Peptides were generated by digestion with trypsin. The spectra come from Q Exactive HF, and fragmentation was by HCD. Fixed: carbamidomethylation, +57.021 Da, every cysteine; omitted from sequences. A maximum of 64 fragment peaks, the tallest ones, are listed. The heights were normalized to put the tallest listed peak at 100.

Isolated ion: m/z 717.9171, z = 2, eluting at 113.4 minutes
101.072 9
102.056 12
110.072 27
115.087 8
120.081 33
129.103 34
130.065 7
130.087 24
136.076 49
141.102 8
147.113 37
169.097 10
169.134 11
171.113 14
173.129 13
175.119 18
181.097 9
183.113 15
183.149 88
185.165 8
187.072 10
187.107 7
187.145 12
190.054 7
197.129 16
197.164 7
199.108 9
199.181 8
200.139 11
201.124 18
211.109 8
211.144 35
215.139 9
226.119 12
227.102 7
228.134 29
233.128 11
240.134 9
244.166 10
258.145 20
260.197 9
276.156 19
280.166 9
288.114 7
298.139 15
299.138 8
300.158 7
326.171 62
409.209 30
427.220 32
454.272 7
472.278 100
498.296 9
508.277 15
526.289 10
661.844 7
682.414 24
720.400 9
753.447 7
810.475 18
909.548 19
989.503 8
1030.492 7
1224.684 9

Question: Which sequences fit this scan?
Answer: PIDTVVGAPIPVEK
Conf.: firm

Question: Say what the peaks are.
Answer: 147.113 (y1), 276.156 (y2), 472.278 (y4), 682.414 (y6), 753.447 (y7), 810.475 (y8), 909.548 (y9), 1224.684 (y12), 211.144 (b2), 326.171 (b3), 427.220 (b4), 526.289 (b5), 129.103 (y1-H2O), 130.087 (y1-NH3), 258.145 (y2-H2O), 409.209 (b4-H2O), 508.277 (b5-H2O), 183.149 (a2), 498.296 (a5), 141.102 (internal AP-CO), 169.097 (internal AP), 169.134 (internal PV-CO), 173.129 (internal TV-CO), 183.113 (internal TV-H2O), 197.129 (internal PV), 201.124 (internal TV), 226.119 (internal GAP), 228.134 (internal VGA), 102.056 (imm E)

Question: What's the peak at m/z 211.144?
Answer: m/z 211.144 represents b2, namely the first 2 residues (PI), charge 1+.

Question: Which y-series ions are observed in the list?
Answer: y1, y2, y4, y6, y7, y8, y9 and y12.

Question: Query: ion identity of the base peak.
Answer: Identity of m/z 472.278: y4 - the last 4 residues (PVEK), charge 1+.

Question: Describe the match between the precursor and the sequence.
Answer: Theoretical m/z 717.9138; mass error +4.6 ppm.